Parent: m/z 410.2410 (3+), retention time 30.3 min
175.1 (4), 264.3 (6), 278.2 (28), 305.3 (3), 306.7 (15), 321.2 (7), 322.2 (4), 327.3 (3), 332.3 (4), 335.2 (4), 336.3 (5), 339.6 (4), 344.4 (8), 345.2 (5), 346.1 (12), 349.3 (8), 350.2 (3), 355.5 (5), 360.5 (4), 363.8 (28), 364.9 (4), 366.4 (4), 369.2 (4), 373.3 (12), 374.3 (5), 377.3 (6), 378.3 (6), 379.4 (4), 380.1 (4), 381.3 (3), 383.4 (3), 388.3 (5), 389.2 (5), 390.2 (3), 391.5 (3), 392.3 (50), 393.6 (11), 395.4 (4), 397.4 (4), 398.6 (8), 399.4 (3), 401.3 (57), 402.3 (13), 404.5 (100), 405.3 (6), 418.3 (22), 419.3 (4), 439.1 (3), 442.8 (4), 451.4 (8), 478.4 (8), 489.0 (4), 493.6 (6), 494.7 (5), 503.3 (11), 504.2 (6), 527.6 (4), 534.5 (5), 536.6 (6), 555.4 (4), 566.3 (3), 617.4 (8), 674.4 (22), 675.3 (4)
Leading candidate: [TMTpro]-IHGNTGAVR
Est. probability: 99%
PTMs: a TMTpro tag on the N-terminus
Formula: C46[13C]7H90N16[15N]2O15
Calculated monoisotopic mass: 1227.7009 Da
Error: +0.3 ppm
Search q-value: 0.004
Neutral mass: 1227.701 Da
Ions assigned:
mz,ion
175.1,y1
278.2,b2^2
306.7,b3^2
363.8,b4^2
404.5,precursor-H2O^3
418.3,b1
419.3,b1 M+1
503.3,y5
555.4,b2
617.4,y6
674.4,y7
675.3,y7 M+1

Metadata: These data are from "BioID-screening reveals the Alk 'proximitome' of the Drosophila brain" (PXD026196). Taxonomy: Drosophila melanogaster. Proteins were cut into peptides with trypsin. MS/MS on Orbitrap Fusion Lumos, fragmentation by CID. Fragment masses are of low resolution, good to about 0.5 m/z.